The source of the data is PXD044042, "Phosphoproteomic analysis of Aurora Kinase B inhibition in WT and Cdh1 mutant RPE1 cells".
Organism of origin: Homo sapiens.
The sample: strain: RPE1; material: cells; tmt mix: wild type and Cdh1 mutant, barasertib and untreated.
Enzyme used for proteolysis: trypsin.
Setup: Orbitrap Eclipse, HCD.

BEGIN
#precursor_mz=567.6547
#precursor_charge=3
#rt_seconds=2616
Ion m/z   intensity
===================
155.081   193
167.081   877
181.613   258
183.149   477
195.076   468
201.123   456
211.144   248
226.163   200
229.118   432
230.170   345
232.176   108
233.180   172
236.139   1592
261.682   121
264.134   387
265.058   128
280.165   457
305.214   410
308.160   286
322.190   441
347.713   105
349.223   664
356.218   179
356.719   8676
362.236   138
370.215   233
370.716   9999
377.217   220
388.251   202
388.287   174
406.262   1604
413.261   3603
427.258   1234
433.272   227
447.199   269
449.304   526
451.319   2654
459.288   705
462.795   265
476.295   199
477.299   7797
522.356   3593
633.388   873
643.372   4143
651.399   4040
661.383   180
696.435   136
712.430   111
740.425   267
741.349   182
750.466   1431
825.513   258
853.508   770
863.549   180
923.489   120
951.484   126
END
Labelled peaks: 451.32 y1 +K[+304.2071] | 226.16 y1(2+) | 522.36 y2 +A | 261.68 y2(2+) | 651.40 y3 +E | 750.47 y4 +V | 863.55 y5 +L | 406.26 b1 +[+304.2071]-T | 477.30 b2 +A | 741.35 b4 +PS[+79.9663] | 951.48 b6 +PL | 633.39 y3-18 | 459.29 b2-18 | 643.37 b4-98 | 740.43 b5-98 | 853.51 b6-98 | 449.30 a2 | 923.49 a6 | 183.15 internal PL-28 | 201.12 internal VE-28 | 211.14 internal PL | 229.12 internal VE | 265.06 internal PS[+79.9663] | 305.21 whole tag
Proposed peptide: [+304.2071]-TAPS[+79.9663]PLVEAK[+304.2071] [very strong, 99%]
Error: +0.9 ppm; Share of listed intensity explained: 49%; Bond coverage: 8 of 9; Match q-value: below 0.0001; Protein match: DENN domain-containing protein 1A (DENND1A, Q8TEH3); Protein's organism: Homo sapiens; Measured neutral mass: 1699.942 Da; Order not fixed by the main ion series: P3-S4